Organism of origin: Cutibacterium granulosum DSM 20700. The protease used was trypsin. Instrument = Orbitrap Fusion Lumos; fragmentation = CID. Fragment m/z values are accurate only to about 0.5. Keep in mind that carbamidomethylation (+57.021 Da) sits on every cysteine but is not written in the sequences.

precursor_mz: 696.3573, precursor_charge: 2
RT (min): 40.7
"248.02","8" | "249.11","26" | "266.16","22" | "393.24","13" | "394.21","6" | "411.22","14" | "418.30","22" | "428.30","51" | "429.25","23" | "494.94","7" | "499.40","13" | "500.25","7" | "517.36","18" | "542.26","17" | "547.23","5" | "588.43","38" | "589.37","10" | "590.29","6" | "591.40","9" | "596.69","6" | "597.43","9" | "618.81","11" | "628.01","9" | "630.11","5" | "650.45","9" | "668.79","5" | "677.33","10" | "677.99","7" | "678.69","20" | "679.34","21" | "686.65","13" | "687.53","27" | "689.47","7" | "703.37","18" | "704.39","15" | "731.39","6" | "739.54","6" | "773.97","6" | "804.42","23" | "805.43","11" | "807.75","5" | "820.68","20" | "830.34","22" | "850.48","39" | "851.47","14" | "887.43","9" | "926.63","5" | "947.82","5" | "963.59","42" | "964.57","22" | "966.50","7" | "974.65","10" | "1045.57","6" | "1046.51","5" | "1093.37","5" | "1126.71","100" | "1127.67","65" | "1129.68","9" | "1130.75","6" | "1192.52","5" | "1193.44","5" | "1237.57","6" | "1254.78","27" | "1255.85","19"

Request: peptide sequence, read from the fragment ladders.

For the precursor at m/z 696.3573 in charge state 2+, the neutral mass is 1390.700 Da.

Take water plus a proton (19.018) as the start and read the y series from the C-terminus:
y(n) 418.30: +399.28 = a gap (residues unknown)
y(n) 517.36: +99.06 = V
y(n) 588.43: +71.07 = A
y(n) 703.37: +114.94 = D
y(n) 850.48: +147.11 = F
y(n) 963.59: +113.11 = L/I
y(n) 1126.71: +163.12 = Y
y(n) 1254.78: +128.07 = K/Q
Delta (MH+ - last y): 136.93 = H

b ions read from the N-terminal end; the starting point is a proton (1.007):
b2 266.16: +265.15 = perhaps H + K/Q (order unknown)
b3 429.25: +163.09 = Y
b4 542.26: +113.01 = L/I
b5 689.47: +147.21 = F
b6 804.42: +114.95 = D
b8 974.65: +170.23 = perhaps A + V, or G + L/I (order unknown)
b9 1045.57: +70.92 = A
MH+ minus water minus the last b ion: 328.13 = a gap (residues unknown)

Sequence with mass gaps: H(K/Q)YLFDAVA{328.13}. Mass does not tell L from I, so L stands for either.

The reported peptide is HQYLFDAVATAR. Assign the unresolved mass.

TAR accounts for the 328.13 gap (calc. 328.186).
Total: 1390.699 Da calculated, 1390.700 Da from the precursor.

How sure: secure
Interpreted peaks: 248.02 = b2-H2O, 249.11 = b2-NH3, 266.16 = b2, 411.22 = b3-H2O, 418.30 = y4, 429.25 = b3, 499.40 = y5-H2O, 517.36 = y5, 542.26 = b4, 588.43 = y6, 589.37 = y6 iso1, 628.01 = y11²⁺, 687.53 = p-H2O²⁺, 689.47 = b5, 703.37 = y7, 804.42 = b6, 805.43 = b6 iso1, 850.48 = y8, 851.47 = y8 iso1, 963.59 = y9, 964.57 = y9 iso1, 974.65 = b8, 1045.57 = b9, 1126.71 = y10, 1127.67 = y10 iso1, 1254.78 = y11, 1255.85 = y11 iso1